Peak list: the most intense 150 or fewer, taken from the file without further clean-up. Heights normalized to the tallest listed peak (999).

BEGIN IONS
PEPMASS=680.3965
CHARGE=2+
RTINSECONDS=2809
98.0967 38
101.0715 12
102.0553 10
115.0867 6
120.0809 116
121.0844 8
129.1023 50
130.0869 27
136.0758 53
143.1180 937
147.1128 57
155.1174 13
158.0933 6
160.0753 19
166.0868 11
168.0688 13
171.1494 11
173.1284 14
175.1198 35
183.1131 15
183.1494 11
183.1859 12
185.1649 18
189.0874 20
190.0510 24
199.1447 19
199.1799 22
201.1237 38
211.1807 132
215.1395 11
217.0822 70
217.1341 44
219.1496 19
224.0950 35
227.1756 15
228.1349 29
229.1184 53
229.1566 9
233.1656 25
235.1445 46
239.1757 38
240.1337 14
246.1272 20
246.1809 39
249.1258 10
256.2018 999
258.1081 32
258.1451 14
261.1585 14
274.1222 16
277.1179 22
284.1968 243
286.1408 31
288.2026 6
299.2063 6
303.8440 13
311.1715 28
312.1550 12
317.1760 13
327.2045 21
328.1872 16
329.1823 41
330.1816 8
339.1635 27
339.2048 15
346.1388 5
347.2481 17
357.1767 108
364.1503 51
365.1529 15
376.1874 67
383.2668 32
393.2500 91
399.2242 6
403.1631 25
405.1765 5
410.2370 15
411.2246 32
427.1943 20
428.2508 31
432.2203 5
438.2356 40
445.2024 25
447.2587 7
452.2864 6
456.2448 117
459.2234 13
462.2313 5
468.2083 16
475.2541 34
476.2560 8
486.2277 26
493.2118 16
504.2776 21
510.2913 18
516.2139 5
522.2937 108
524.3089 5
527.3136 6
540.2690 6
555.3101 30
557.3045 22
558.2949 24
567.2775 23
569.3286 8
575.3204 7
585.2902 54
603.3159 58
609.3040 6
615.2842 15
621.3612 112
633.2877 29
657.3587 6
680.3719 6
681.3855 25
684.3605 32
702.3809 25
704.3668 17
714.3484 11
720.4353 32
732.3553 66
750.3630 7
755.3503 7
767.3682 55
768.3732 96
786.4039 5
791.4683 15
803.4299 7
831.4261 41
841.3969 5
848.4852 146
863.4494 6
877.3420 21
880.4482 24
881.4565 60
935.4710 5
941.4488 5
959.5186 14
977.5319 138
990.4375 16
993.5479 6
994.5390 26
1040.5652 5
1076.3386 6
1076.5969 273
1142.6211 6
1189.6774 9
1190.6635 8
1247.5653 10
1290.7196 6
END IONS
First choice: (+57.02)-LIVEGAVVEFVK, 70%
Peak labels: 102.0553 -> imm E; 120.0809 -> imm F; 121.0844 -> imm F M+1; 129.1023 -> y1-18; 130.0869 -> y1-17; 143.1180 -> a1; 147.1128 -> y1; 171.1494 -> internal-VV-28; 199.1447 -> internal-VV; 201.1237 -> internal-VE-28; 228.1349 -> internal-GAV; 229.1184 -> internal-VE; 229.1566 -> y2-17; 246.1809 -> y2; 249.1258 -> internal-EF-28; 256.2018 -> a2; 258.1081 -> internal-EGA; 277.1179 -> internal-EF; 284.1968 -> b2; 286.1408 -> internal-VEG; 327.2045 -> internal-GAVV; 328.1872 -> internal-VVE; 357.1767 -> internal-VEGA; 376.1874 -> internal-VEF; 383.2668 -> b3; 393.2500 -> y3; 399.2242 -> internal-IVEG; 475.2541 -> internal-VVEF; 476.2560 -> internal-VVEF M+1; 504.2776 -> y4-18; 522.2937 -> y4; 569.3286 -> b5; 621.3612 -> y5; 720.4353 -> y6; 791.4683 -> y7; 848.4852 -> y8; 959.5186 -> y9-18; 977.5319 -> y9; 1076.5969 -> y10; 1189.6774 -> y11

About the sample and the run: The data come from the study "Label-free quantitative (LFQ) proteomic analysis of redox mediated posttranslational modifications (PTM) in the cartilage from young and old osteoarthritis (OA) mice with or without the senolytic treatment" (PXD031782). The sample comes from Mus musculus. Sample conditions: strain: C57BL/6; material: knee joint cartilage; health: osteoarthritis (anterior cruciate ligament transection). Digested with trypsin. Instrument: Q Exactive HF.